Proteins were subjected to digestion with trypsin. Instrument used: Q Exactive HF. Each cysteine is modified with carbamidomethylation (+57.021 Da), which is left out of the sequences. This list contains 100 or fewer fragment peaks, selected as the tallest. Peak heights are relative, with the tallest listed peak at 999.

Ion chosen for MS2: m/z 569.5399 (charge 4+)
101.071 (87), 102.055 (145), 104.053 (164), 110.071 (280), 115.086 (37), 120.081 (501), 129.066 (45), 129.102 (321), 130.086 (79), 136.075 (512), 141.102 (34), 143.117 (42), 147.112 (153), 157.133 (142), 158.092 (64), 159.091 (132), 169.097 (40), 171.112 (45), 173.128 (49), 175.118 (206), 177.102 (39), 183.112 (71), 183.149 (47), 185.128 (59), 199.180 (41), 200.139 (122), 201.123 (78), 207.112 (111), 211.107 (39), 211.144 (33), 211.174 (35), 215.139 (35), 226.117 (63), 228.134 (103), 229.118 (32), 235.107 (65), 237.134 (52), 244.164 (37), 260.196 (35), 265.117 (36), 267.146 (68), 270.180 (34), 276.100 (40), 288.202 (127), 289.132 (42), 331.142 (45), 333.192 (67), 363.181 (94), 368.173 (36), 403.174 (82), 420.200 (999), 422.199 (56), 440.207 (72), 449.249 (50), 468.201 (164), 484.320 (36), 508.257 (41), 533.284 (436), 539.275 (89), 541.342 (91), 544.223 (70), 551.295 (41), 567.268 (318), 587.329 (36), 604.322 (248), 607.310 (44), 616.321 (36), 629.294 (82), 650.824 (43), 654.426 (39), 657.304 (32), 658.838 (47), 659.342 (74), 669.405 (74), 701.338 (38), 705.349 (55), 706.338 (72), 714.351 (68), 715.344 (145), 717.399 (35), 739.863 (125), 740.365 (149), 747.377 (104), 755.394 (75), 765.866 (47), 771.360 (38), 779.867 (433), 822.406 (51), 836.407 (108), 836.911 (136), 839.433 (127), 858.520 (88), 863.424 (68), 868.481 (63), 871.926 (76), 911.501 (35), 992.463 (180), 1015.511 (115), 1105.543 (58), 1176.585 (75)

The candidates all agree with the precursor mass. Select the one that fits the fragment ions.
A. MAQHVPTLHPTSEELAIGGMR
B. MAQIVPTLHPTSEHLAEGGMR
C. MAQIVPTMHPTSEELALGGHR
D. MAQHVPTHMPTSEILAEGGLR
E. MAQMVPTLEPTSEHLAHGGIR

Answer: A
Number of matched b and y ions: 18 for A, 4 for B, 2 for C, 6 for D and 3 for E.

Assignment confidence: 0.99
Ion assignments:
| m/z | ion |
|---|---|
| 175.118 | y1 |
| 363.181 | y3 |
| 420.200 | y4 |
| 533.284 | y5 |
| 267.146 | y5++ |
| 604.322 | y6 |
| 717.399 | y7 |
| 331.142 | b3 |
| 468.201 | b4 |
| 567.268 | b5 |
| 1015.511 | b9 |
| 508.257 | b9++ |
| 607.310 | b11++ |
| 650.824 | b12++ |
| 715.344 | b13++ |
| 779.867 | b14++ |
| 836.407 | b15++ |
| 871.926 | b16++ |
| 158.092 | y1-NH3 |
| 289.132 | y2-NH3 |
| 403.174 | y4-NH3 |
| 747.377 | y14-NH3++ |
| 706.338 | b13-H2O++ |
| 771.360 | b14-NH3++ |
| 440.207 | a4 |
| 539.275 | a5 |
| 143.117 | int IG-CO |
| 157.133 | int LA-CO |
| 171.112 | int IG |
| 185.128 | int LA |
| 215.139 | int TL |
| 228.134 | int IGG |
| 237.134 | int HV |
| 449.249 | int PTLH |
| 544.223 | int PTSEE |
| 657.304 | int PTSEEL |
| 101.071 | imm(Q) |
| 102.055 | imm(E) |
| 104.053 | imm(M) |
| 110.071 | imm(H) |
| 836.911 | b15++ isotope |